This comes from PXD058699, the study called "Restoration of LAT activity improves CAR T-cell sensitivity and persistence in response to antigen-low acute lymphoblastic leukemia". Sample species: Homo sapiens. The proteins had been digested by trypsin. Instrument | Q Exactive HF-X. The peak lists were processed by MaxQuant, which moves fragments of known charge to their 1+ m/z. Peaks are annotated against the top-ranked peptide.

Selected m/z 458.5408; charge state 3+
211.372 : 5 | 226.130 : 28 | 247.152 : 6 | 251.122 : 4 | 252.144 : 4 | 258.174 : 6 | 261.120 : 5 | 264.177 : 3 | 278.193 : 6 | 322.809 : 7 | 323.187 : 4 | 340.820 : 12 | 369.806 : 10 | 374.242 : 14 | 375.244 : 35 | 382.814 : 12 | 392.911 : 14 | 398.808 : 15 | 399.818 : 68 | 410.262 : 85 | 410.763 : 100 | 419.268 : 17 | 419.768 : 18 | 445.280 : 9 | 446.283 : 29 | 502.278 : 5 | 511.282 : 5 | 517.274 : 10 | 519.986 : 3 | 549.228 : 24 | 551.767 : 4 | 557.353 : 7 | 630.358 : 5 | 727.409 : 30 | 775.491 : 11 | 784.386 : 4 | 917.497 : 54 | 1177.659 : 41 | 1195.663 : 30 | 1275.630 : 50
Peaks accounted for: 517.274: y4+ | 630.358: y5+ | 727.409: y6+ | 226.130: b2-H3PO4+ | 549.228: b4-H3PO4+
Possible peptides: {"RS[+79.9663]RS[+79.9663]PLLNDR": "probable"}
PTMs: phosphorylation on S2 and phosphorylation on S4; Calculated mass: 1372.6014 Da; Error: -0.6 ppm; Backbone bonds with an ion: 3 of 9; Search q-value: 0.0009; Taxon: Homo sapiens; Observed mass: 1372.601 Da; Residues whose order the peaks leave open: R1-S4, L7-R10